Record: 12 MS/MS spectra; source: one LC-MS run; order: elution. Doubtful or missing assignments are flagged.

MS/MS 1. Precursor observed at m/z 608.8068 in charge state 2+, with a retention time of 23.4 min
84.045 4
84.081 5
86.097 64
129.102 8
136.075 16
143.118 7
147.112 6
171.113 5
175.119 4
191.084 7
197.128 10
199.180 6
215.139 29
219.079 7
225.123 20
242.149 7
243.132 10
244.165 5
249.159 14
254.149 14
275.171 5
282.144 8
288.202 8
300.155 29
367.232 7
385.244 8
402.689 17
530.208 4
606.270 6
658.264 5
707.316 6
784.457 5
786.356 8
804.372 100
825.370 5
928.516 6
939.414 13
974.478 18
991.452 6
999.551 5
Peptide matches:
1) ELGLPTSDEQK	secure, 99%
Theoretical neutral mass: 1215.5983 Da
Ions assigned:
84.045 4 immonium E-H2O
84.081 5 immonium K-NH3
86.097 64 immonium L/I
129.102 8 y1-H2O
136.075 16 ?
143.118 7 int LG-CO
147.112 6 y1
171.113 5 int LG
175.119 4 ?
191.084 7 ?
197.128 10 ?
199.180 6 ?
215.139 29 a2
219.079 7 ?
225.123 20 b2-H2O
242.149 7 ?
243.132 10 b2
244.165 5 ?
249.159 14 ?
254.149 14 ?
275.171 5 y2
282.144 8 b3-H2O
288.202 8 ?
300.155 29 b3
367.232 7 ?
385.244 8 ?
402.689 17 y7²⁺
530.208 4 int PTSDE
606.270 6 y5
658.264 5 int PTSDEQ
707.316 6 y6
784.457 5 ?
786.356 8 y7-H2O
804.372 100 y7
825.370 5 ?
928.516 6 ?
939.414 13 ?
974.478 18 y9
991.452 6 ?
999.551 5 ?

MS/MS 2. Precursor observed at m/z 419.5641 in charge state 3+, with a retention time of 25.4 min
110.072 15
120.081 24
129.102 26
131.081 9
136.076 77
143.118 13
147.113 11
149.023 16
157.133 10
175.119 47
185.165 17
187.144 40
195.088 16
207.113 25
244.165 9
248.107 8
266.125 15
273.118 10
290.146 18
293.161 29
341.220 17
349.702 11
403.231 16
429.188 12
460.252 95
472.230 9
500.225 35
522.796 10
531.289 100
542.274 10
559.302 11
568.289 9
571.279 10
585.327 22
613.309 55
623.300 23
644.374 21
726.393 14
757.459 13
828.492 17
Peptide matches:
1) AYGHAIIAGIDR	secure, 99%
Theoretical neutral mass: 1255.6673 Da
Ions assigned:
110.072 15 immonium H
120.081 24 ?
129.102 26 ?
131.081 9 ?
136.076 77 immonium Y
143.118 13 ?
147.113 11 ?
149.023 16 ?
157.133 10 ?
175.119 47 y1
185.165 17 ?
187.144 40 ?
195.088 16 int GH
207.113 25 a2
244.165 9 ?
248.107 8 ?
266.125 15 int GHA
273.118 10 y2-NH3
290.146 18 y2
293.161 29 ?
341.220 17 ?
349.702 11 ?
403.231 16 y3
429.188 12 b4
460.252 95 y4
472.230 9 a5
500.225 35 b5
522.796 10 ?
531.289 100 y5
542.274 10 ?
559.302 11 ?
568.289 9 ?
571.279 10 ?
585.327 22 ?
613.309 55 b6
623.300 23 ?
644.374 21 y6
726.393 14 b7
757.459 13 y7
828.492 17 y8

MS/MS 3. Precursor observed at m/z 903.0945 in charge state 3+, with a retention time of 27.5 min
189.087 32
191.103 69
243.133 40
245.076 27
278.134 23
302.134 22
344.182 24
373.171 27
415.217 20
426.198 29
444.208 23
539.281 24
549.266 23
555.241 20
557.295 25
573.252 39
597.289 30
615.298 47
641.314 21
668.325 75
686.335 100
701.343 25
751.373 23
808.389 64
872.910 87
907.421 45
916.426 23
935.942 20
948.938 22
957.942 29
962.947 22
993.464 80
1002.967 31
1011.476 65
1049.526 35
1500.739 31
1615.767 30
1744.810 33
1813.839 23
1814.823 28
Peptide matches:
1) LETAEAAPPPQETTQAVHNTVDESTA	probable, 90%
Theoretical neutral mass: 2706.2620 Da
Ions assigned:
189.087 32 int ST
191.103 69 y2
243.133 40 b2
245.076 27 int DE
278.134 23 y3
302.134 22 int ETA
344.182 24 b3
373.171 27 int TAEA
415.217 20 b4
426.198 29 ?
444.208 23 ?
539.281 24 ?
549.266 23 int PPPQE
555.241 20 ?
557.295 25 ?
573.252 39 ?
597.289 30 b6-H2O
615.298 47 b6
641.314 21 ?
668.325 75 b7-H2O
686.335 100 b7
701.343 25 ?
751.373 23 ?
808.389 64 ?
872.910 87 ?
907.421 45 ?
916.426 23 ?
935.942 20 ?
948.938 22 ?
957.942 29 ?
962.947 22 y18²⁺
993.464 80 ?
1002.967 31 y19-NH3²⁺
1011.476 65 y19²⁺
1049.526 35 ?
1500.739 31 ?
1615.767 30 ?
1744.810 33 ?
1813.839 23 ?
1814.823 28 ?

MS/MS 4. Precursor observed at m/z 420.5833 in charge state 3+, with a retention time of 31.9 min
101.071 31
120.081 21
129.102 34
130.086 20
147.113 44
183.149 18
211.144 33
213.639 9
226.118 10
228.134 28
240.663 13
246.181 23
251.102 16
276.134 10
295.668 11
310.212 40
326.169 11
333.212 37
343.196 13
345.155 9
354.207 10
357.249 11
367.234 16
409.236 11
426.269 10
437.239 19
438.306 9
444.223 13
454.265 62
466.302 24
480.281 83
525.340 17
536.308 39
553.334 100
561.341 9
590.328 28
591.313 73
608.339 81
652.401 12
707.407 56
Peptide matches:
1) DKPLVVQFSVK	secure, 99%
Theoretical neutral mass: 1258.7285 Da
Ions assigned:
101.071 31 immonium Q
120.081 21 immonium F
129.102 34 y1-H2O
130.086 20 y1-NH3
147.113 44 y1
183.149 18 int PL-CO
211.144 33 int PL
213.639 9 ?
226.118 10 b2-H2O
228.134 28 int VQ
240.663 13 ?
246.181 23 y2
251.102 16 ?
276.134 10 int QF
295.668 11 y5-H2O²⁺
310.212 40 int PLV
326.169 11 ?
333.212 37 y3
343.196 13 ?
345.155 9 ?
354.207 10 y6²⁺
357.249 11 ?
367.234 16 ?
409.236 11 ?
426.269 10 a4
437.239 19 b4-NH3
438.306 9 int KPLV
444.223 13 ?
454.265 62 b4
466.302 24 ?
480.281 83 y4
525.340 17 a5
536.308 39 b5-NH3
553.334 100 b5
561.341 9 ?
590.328 28 y5-H2O
591.313 73 y5-NH3
608.339 81 y5
652.401 12 b6
707.407 56 y6

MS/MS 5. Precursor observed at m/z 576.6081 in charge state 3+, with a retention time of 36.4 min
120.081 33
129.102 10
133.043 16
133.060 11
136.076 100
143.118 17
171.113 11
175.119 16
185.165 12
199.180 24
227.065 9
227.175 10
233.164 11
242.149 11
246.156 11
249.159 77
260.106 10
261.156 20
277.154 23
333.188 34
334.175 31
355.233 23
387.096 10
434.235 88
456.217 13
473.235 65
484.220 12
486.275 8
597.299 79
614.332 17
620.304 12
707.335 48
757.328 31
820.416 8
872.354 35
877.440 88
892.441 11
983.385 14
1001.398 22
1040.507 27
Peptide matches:
1) LLQMAGIEDC(cam)YTSAR	secure, 99%
Theoretical neutral mass: 1726.8018 Da
Ions assigned:
120.081 33 ?
129.102 10 ?
133.043 16 immonium C(cam)
133.060 11 ?
136.076 100 immonium Y
143.118 17 int GI-CO
171.113 11 int GI
175.119 16 y1
185.165 12 ?
199.180 24 a2
227.065 9 ?
227.175 10 b2
233.164 11 ?
242.149 11 int LQ
246.156 11 y2
249.159 77 ?
260.106 10 int QM
261.156 20 ?
277.154 23 ?
333.188 34 y3
334.175 31 ?
355.233 23 b3
387.096 10 ?
434.235 88 y4
456.217 13 ?
473.235 65 ?
484.220 12 ?
486.275 8 b4
597.299 79 y5
614.332 17 b6
620.304 12 ?
707.335 48 ?
757.328 31 y6
820.416 8 ?
872.354 35 y7
877.440 88 ?
892.441 11 ?
983.385 14 y8-H2O
1001.398 22 y8
1040.507 27 ?
Apparently also in the isolation window: IYGISFPDNK, charge 2, m/z 577.30; its peaks: y2 = 261.156; b2 = 277.154; b3 = 334.175; y4 = 473.235; y5 = 620.304; y6 = 707.335; y7 = 820.416; y8 = 877.440; y9 = 1040.507

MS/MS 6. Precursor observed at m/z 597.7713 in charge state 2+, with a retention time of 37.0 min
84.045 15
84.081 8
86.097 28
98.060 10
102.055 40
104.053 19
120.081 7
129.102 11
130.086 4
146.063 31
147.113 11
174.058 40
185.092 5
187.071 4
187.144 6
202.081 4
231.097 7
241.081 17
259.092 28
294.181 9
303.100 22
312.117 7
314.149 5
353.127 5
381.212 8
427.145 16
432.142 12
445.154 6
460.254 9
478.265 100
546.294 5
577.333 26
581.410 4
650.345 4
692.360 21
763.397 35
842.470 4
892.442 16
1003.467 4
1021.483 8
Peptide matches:
1) (ac)-MEEADVPSFK	secure, 99%
Theoretical neutral mass: 1193.5274 Da
Ions assigned:
84.045 15 immonium E-H2O
84.081 8 immonium K-NH3
86.097 28 ?
98.060 10 ?
102.055 40 immonium E
104.053 19 immonium M
120.081 7 immonium F
129.102 11 y1-H2O
130.086 4 y1-NH3
146.063 31 a1
147.113 11 y1
174.058 40 b1
185.092 5 int PS
187.071 4 int AD
187.144 6 ?
202.081 4 ?
231.097 7 int EE-CO
241.081 17 int EE-H2O
259.092 28 int EE
294.181 9 y2
303.100 22 b2
312.117 7 ?
314.149 5 ?
353.127 5 ?
381.212 8 y3
427.145 16 ?
432.142 12 b3
445.154 6 int EEAD
460.254 9 y4-H2O
478.265 100 y4
546.294 5 ?
577.333 26 y5
581.410 4 ?
650.345 4 ?
692.360 21 y6
763.397 35 y7
842.470 4 ?
892.442 16 y8
1003.467 4 y9-H2O
1021.483 8 y9

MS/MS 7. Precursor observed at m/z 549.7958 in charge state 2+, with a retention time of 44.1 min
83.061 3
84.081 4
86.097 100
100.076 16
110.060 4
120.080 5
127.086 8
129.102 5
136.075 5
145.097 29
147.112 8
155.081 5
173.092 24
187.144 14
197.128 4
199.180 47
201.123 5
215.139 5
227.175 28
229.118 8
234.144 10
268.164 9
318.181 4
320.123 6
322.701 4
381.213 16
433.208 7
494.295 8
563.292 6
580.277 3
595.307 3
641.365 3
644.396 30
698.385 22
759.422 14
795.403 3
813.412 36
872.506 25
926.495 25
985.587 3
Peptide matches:
1) ATLDGFLFSK	secure, 99%
Theoretical neutral mass: 1097.5757 Da
Ions assigned:
83.061 3 ?
84.081 4 immonium K-NH3
86.097 100 immonium L/I
100.076 16 ?
110.060 4 ?
120.080 5 immonium F
127.086 8 ?
129.102 5 y1-H2O
136.075 5 ?
145.097 29 a2
147.112 8 y1
155.081 5 b2-H2O
173.092 24 b2
187.144 14 int TL-CO
197.128 4 int TL-H2O
199.180 47 ?
201.123 5 int LD-CO
215.139 5 int TL
227.175 28 ?
229.118 8 int LD
234.144 10 y2
268.164 9 b3-H2O
318.181 4 int GFL
320.123 6 int DGF
322.701 4 ?
381.213 16 y3
433.208 7 int LDGF
494.295 8 y4
563.292 6 ?
580.277 3 ?
595.307 3 ?
641.365 3 y5
644.396 30 ?
698.385 22 y6
759.422 14 ?
795.403 3 y7-H2O
813.412 36 y7
872.506 25 ?
926.495 25 y8
985.587 3 ?
Apparently also in the isolation window: LLIDPTSVLK, charge 2, m/z 549.84; its peaks: b2 = 227.175; y6 = 644.396; y7 = 759.422; y8 = 872.506; y9 = 985.587

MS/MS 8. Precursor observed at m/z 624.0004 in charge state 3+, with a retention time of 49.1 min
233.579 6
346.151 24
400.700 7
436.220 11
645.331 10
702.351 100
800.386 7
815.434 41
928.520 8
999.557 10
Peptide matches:
1) MSSIAPNVAALIGDQVGAR	probable, 90%
Theoretical neutral mass: 1868.9778 Da
Ions assigned:
233.579 6 ?
346.151 24 ?
400.700 7 ?
436.220 11 ?
645.331 10 y6
702.351 100 y7
800.386 7 ?
815.434 41 y8
928.520 8 y9
999.557 10 y10

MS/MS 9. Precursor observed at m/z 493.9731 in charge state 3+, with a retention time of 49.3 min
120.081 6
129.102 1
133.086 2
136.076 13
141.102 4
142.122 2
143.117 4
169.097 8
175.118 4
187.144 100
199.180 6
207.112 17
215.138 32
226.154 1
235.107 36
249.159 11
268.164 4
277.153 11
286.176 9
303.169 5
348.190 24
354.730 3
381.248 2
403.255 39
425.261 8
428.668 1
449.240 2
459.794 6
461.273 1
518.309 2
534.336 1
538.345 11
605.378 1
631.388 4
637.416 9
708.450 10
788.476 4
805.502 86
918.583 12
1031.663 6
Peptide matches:
1) TLAYILPAVIHIR	secure, 99%
Theoretical neutral mass: 1478.8973 Da
Ions assigned:
120.081 6 ?
129.102 1 ?
133.086 2 ?
136.076 13 immonium Y
141.102 4 int PA-CO
142.122 2 ?
143.117 4 ?
169.097 8 int PA
175.118 4 y1
187.144 100 a2
199.180 6 ?
207.112 17 int AY-CO
215.138 32 b2
226.154 1 ?
235.107 36 int AY
249.159 11 int YI-CO
268.164 4 b3-H2O
277.153 11 int YI
286.176 9 b3
303.169 5 ?
348.190 24 int LAY
354.730 3 y6²⁺
381.248 2 int LPAV
403.255 39 y7²⁺
425.261 8 y3
428.668 1 ?
449.240 2 b4
459.794 6 y8²⁺
461.273 1 int LAYI
518.309 2 int PAVIH
534.336 1 ?
538.345 11 y4
605.378 1 ?
631.388 4 int PAVIHI
637.416 9 y5
708.450 10 y6
788.476 4 y7-NH3
805.502 86 y7
918.583 12 y8
1031.663 6 y9

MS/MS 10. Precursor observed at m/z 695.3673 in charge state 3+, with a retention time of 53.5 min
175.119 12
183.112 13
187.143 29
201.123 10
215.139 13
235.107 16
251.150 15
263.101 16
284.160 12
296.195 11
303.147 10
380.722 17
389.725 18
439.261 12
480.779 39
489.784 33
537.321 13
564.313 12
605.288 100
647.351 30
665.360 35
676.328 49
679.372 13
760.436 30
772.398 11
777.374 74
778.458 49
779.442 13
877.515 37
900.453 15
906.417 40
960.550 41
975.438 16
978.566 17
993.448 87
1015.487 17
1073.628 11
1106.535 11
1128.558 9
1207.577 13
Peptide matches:
1) HLALETIVTLSETAPAMMR	secure, 99%
Theoretical neutral mass: 2083.0806 Da
Ions assigned:
175.119 12 y1
183.112 13 int VT-H2O
187.143 29 int TI-CO
201.123 10 int VT
215.139 13 int TI
235.107 16 ?
251.150 15 b2
263.101 16 ?
284.160 12 ?
296.195 11 ?
303.147 10 y5²⁺
380.722 17 b7-H2O²⁺
389.725 18 b7²⁺
439.261 12 b8²⁺
480.779 39 b9-H2O²⁺
489.784 33 b9²⁺
537.321 13 b10-H2O²⁺
564.313 12 b5
605.288 100 y5
647.351 30 b6-H2O
665.360 35 b6
676.328 49 y6
679.372 13 ?
760.436 30 b7-H2O
772.398 11 ?
777.374 74 y7
778.458 49 ?
779.442 13 ?
877.515 37 b8
900.453 15 ?
906.417 40 y8
960.550 41 b9-H2O
975.438 16 y9-H2O
978.566 17 b9
993.448 87 y9
1015.487 17 ?
1073.628 11 b10-H2O
1106.535 11 y10
1128.558 9 ?
1207.577 13 y11

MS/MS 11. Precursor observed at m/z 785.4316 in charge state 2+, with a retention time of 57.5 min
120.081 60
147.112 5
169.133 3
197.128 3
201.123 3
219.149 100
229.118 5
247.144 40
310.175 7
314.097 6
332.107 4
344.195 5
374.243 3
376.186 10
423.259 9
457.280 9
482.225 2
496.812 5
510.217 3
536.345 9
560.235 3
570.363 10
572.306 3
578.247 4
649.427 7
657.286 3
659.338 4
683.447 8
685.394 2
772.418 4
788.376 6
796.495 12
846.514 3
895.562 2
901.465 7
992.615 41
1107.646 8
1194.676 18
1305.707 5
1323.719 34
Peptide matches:
1) FVESDPVFLILYK	secure, 99%
Theoretical neutral mass: 1568.8490 Da
Ions assigned:
120.081 60 immonium F
147.112 5 y1
169.133 3 int PV-CO
197.128 3 int PV
201.123 3 int VE-CO
219.149 100 a2
229.118 5 int VE
247.144 40 b2
310.175 7 y2
314.097 6 int ESD-H2O
332.107 4 int ESD
344.195 5 int PVF
374.243 3 int FLI
376.186 10 b3
423.259 9 y3
457.280 9 int PVFL
482.225 2 ?
496.812 5 y8²⁺
510.217 3 ?
536.345 9 y4
560.235 3 b5-H2O
570.363 10 int PVFLI
572.306 3 ?
578.247 4 b5
649.427 7 y5
657.286 3 b6-H2O
659.338 4 ?
683.447 8 int PVFLIL
685.394 2 ?
772.418 4 ?
788.376 6 ?
796.495 12 y6
846.514 3 ?
895.562 2 y7
901.465 7 ?
992.615 41 y8
1107.646 8 y9
1194.676 18 y10
1305.707 5 y11-H2O
1323.719 34 y11

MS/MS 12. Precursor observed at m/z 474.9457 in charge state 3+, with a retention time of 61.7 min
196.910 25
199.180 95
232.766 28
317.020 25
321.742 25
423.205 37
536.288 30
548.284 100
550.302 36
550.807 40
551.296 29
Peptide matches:
1) IIPPPMLIEMLR	uncertain, 60%
Ions assigned:
196.910 25 ?
199.180 95 a2
232.766 28 ?
317.020 25 ?
321.742 25 ?
423.205 37 int PPPM
536.288 30 int PPPML
548.284 100 y4
550.302 36 y9²⁺
550.807 40 y9²⁺ 13C
551.296 29 ?

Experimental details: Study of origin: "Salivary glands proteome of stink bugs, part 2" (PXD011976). Source species: Nezara viridula. Salivary gland proteomes of two phytophagous stink bugs, the invasive brown marmorated stink bug and the native southern green stink bug, were characterised by LC-MS/MS to compare salivary protein functions relevant to plant-insect interactions. This part of the dataset holds the southern green stink bug sample. Recorded for this sample: material: salivary glands; sex and stage: mature female; extract: soluble protein extract, trypsin digest. The proteins underwent trypsin digestion. Instrument of acquisition: Q Exactive Plus.